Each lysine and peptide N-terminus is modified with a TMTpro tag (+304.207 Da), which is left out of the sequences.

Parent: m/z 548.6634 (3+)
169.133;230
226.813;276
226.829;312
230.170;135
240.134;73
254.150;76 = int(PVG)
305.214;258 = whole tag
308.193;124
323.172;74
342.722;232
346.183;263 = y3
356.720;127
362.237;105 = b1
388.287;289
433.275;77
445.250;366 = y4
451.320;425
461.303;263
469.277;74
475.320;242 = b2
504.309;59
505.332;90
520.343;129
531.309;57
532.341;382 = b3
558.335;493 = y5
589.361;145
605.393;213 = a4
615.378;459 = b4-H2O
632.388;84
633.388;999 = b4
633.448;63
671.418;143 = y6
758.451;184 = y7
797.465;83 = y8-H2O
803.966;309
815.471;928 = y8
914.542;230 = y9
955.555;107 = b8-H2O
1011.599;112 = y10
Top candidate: GLGTPVGSLLVGNR
Probability correct: 0.99
PTMs: only the fixed ones; Chemical formula: C66[13C]7H127N19[15N]2O21; Mass error: -0.4 ppm; Explained intensity: 61%; Bond coverage: 11 of 13; Residues the ladder does not order: G12-R14

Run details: The digesting enzyme was trypsin. The mass spectrometer was Orbitrap Fusion Lumos.